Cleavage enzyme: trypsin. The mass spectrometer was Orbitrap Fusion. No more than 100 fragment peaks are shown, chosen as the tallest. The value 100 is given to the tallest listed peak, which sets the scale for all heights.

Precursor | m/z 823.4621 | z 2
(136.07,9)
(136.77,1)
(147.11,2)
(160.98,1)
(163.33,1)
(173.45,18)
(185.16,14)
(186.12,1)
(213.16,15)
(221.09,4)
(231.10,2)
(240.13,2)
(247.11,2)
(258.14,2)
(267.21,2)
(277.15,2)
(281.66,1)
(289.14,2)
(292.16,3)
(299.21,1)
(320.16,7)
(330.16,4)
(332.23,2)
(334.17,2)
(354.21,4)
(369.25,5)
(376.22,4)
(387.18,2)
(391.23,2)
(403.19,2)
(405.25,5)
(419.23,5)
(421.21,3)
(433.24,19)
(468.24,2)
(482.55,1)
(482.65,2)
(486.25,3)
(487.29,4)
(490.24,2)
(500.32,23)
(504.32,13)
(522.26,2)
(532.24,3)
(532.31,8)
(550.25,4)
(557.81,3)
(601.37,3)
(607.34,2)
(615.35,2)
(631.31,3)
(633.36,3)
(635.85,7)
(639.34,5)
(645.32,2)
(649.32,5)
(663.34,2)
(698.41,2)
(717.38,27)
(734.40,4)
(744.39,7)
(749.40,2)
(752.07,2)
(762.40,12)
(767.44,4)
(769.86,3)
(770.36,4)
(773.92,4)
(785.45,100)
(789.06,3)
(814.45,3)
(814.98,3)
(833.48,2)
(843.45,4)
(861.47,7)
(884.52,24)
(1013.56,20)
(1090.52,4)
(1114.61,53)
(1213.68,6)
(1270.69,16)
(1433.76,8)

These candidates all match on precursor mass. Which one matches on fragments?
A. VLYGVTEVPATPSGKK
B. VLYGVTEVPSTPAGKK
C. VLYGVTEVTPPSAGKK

VLYGVTEVPSTPAGKK, choice B. Matches among the b and y ions: 21 for A, 23 for B and 21 for C.

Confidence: high, 99%
Fragment annotation: y8 (785.45) | y11 (1114.61) | y14^2 (717.38) | y9 (884.52) | y5 (500.32) | y10 (1013.56) | b4 (433.24) | y13 (1270.69) | b2 (213.16) | a2 (185.16) | a5 (504.32) | b7 (762.40) | immonium Y (136.07) | y14 (1433.76) | b5 (532.31) | b8 (861.47) | internal YGV (320.16) | y13^2 (635.85) | b7-H2O (744.39) | y12 (1213.68) | a4 (405.25) | y15^2 (773.92) | internal YG (221.09) | b8-H2O (843.45) | internal PAGK (354.21) | y8-H2O (767.44) | internal VTE (330.16) | b3 (376.22) | precursor-H2O^2 (814.45) | y6 (601.37) | b6 (633.36) | internal YGVT (421.21) | y11^2 (557.81) | y3 (332.23) | internal LY (277.15) | y1 (147.11) | b6-H2O (615.35) | y12^2 (607.34) | a8 (833.48) | internal LYG (334.17) | internal GVT (258.14) | internal TE (231.10) | internal GK (186.12)